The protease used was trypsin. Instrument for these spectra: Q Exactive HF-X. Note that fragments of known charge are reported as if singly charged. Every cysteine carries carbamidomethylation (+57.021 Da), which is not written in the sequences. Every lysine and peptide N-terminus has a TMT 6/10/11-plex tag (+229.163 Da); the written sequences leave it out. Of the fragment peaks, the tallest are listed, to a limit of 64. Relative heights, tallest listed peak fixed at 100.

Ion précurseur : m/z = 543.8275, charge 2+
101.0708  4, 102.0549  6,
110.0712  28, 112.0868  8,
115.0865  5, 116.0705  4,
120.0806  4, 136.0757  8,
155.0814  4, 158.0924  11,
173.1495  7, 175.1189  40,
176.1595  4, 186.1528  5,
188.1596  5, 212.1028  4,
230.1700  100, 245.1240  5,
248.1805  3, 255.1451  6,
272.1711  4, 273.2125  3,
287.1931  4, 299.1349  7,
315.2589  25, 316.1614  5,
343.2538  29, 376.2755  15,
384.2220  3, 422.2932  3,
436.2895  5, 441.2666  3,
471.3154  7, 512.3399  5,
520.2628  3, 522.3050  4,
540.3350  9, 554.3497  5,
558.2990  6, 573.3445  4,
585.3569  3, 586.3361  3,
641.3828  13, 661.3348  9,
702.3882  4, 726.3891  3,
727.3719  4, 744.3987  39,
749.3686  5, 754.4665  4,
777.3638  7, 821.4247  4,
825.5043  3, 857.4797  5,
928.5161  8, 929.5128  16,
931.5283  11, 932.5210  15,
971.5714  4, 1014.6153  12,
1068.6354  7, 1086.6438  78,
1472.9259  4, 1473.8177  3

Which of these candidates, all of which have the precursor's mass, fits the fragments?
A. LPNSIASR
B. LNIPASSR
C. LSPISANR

Answer: A (LPNSIASR). Totals of matched b and y ions: 7 for A, 4 for B and 3 for C.

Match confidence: 99%
Labelled peaks: imm R-NH3 at 112.0868, y_1-NH3 at 158.0924, y_1 at 175.1189, whole tag at 230.1700, y_2-NH3 at 245.1240, int(PNS) at 299.1349, a_1 at 315.2589, y_3-NH3 at 316.1614, b_1 at 343.2538, b_2-H2O at 422.2932, b_3 at 554.3497, b_4 at 641.3828, y_7-H2O at 726.3891, y_7-NH3 at 727.3719, y_7 at 744.3987, b_5 at 754.4665, b_6 at 825.5043, precursor at 1086.6438